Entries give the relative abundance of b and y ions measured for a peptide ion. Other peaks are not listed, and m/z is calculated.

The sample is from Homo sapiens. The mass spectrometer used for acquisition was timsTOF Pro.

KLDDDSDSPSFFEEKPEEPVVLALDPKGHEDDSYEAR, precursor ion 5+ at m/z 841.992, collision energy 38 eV
587.267: 38 (b5)
604.259: 79 (b11^2+)
702.313: 85 (y12^2+)
740.321: 37 (y6)
742.315: 52 (b13^2+)
759.826: 87 (y13^2+)
816.368: 76 (y14^2+)
851.887: 100 (y15^2+)
855.348: 62 (y7)
876.358: 38 (b8)
908.429: 58 (y16^2+)
957.963: 52 (y17^2+)
1007.497: 52 (y18^2+)
1048.453: 81 (b18^2+)
1146.513: 47 (b20^2+)
1196.047: 58 (b21^2+)
1207.511: 80 (b11)

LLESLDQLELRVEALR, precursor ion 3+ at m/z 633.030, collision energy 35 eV
227.175: 23 (b2)
356.218: 35 (b3)
359.240: 22 (y3)
428.772: 65 (y7^2+)
488.283: 29 (y4)
493.293: 40 (y8^2+)
613.864: 52 (y10^2+)
671.361: 59 (b6)
671.378: 68 (y11^2+)
727.920: 19 (y12^2+)
771.436: 55 (y13^2+)
835.957: 100 (y14^2+)
892.499: 44 (y15^2+)

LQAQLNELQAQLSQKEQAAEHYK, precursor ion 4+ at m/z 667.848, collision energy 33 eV
242.150: 38 (b2)
310.176: 35 (y2)
313.187: 22 (b3)
441.246: 28 (b4)
447.235: 40 (y3)
554.330: 20 (b5)
616.307: 41 (y10^2+)
647.315: 26 (y5)
659.823: 81 (y11^2+)
718.352: 42 (y6)
780.394: 67 (y13^2+)
797.415: 50 (b7)
815.913: 100 (y14^2+)
846.410: 18 (y7)
879.942: 52 (y15^2+)
910.499: 62 (b8)
936.484: 32 (y16^2+)
975.453: 17 (y8)
1058.027: 34 (y18^2+)
1109.595: 22 (b10)
1237.654: 8 (b11)
1318.639: 22 (y11)

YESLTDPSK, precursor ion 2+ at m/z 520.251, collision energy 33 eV
234.145: 33 (y2)
293.113: 44 (b2)
331.198: 100 (y3)
446.225: 57 (y4)
547.272: 42 (y5)
660.356: 43 (y6)
747.388: 62 (y7)
876.431: 65 (y8)

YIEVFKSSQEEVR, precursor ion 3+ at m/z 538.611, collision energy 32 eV
274.187: 54 (y2)
532.273: 83 (y4)
669.338: 100 (y11^2+)
725.880: 90 (y12^2+)
747.363: 85 (y6)
834.395: 71 (y7)
962.490: 52 (y8)
1109.559: 45 (y9)
1208.627: 50 (y10)

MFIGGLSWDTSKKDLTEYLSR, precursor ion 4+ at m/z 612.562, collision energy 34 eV
375.235: 25 (y3)
392.200: 91 (b3)
538.298: 54 (y4)
626.848: 100 (y10^2+)
667.341: 65 (y5)
670.364: 88 (y11^2+)
720.888: 85 (y12^2+)
768.389: 90 (y6)
778.402: 94 (y13^2+)
871.441: 79 (y14^2+)
881.473: 45 (y7)
914.957: 95 (y15^2+)
996.500: 44 (y8)
1028.521: 92 (y18^2+)
1124.595: 46 (y9)

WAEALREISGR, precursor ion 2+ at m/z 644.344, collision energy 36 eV
387.166: 84 (b3)
432.257: 100 (y4)
561.299: 77 (y5)
571.287: 58 (b5)
727.389: 79 (b6)
1056.547: 66 (b9)
1113.569: 84 (b10)